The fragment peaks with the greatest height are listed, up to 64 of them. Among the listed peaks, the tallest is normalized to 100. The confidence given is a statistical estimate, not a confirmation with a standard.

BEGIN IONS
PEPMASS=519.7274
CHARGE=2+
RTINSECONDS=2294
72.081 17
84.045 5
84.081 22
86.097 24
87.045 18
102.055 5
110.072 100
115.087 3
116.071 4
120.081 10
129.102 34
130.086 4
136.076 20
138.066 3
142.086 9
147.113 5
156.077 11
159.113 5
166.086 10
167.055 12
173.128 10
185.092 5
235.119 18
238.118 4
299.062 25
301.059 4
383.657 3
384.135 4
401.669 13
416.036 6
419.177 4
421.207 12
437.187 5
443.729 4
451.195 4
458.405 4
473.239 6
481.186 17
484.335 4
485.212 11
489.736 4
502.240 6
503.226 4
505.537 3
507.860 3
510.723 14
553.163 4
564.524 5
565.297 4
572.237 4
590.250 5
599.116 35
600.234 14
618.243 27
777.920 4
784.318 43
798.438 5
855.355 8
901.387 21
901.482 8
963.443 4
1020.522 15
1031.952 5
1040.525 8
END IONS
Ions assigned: 166.086 -> y1 +F, 421.207 -> y4 +PSA, 901.387 -> y8, 451.195 -> y8^2+, 235.119 -> b2 +HP, 481.186 -> b4 +MD, 618.243 -> b5 +H, 401.669 -> b7^2+ +PS, 437.187 -> b8^2+ +A, 600.234 -> b5-H2O, 784.318 -> b7-H2O, 855.355 -> b8-H2O, 590.250 -> a5, 510.723 -> parent-H2O^2+, 185.092 -> internal PS, 384.135 -> internal MDH, 110.072 -> immonium H, 120.081 -> immonium F
Leading candidate: HPMDHPSAF
Confidence: 99%
Modified residues: none
Formula: C46H63N13O13S
Share of listed intensity explained: 45%
Backbone bonds with an ion: 6 of 8
Protein: PALM2-AKAP2 fusion protein (PALM2AKAP2, Q9Y2D5)
Position in protein: 252-260
Species: Homo sapiens
Order taken from the database: M3-D4, P6-S7

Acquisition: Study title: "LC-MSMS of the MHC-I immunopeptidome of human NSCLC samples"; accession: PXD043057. Organism of origin: Homo sapiens. Conditions of this sample: material: lung tumor tissue; clinical group: non-small cell lung carcinoma; extract: MHC class I immunoprecipitation (W6/32), eluted peptides. Sample preparation did not include digestion with a protease. Acquisition instrument: orbitrap.